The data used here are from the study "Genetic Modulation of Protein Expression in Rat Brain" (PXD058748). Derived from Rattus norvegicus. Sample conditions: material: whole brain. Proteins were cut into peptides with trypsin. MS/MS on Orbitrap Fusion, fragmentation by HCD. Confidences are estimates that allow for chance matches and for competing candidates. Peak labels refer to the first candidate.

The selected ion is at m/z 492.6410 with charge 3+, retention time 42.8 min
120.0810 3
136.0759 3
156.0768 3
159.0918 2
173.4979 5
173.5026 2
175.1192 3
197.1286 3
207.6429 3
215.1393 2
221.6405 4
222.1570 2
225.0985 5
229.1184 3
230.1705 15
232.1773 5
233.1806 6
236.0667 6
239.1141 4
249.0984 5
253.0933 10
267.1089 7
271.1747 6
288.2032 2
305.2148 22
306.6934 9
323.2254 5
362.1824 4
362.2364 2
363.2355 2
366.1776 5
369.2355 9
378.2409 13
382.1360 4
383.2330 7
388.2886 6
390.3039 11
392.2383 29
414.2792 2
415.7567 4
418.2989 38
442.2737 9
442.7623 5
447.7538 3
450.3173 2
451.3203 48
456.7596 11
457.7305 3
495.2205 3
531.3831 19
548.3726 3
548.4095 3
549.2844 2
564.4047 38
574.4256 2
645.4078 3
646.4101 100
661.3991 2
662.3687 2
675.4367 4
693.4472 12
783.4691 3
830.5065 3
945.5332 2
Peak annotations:
m/z 451.3203: y1 +K[TMTpro]
m/z 564.4047: y2 +L
m/z 693.4472: y3 +E
m/z 418.2989: b1 +[TMTpro]-L
m/z 783.4691: b4 +HDL
m/z 392.2383: b4 2+
m/z 456.7596: b5 2+ +E
m/z 675.4367: y3-H2O
m/z 383.2330: b4-H2O 2+
m/z 447.7538: b5-H2O 2+
m/z 390.3039: a1
m/z 366.1776: internal HDL
m/z 495.2205: internal HDLE
m/z 305.2148: intact tag
First choice: [TMTpro]-LHDLELK[TMTpro]
Confidence: 70%
Alternative assignments: [TMTpro]-LHDIEIK[TMTpro] (confidence 15%)
Precursor neutral mass: 1474.901 Da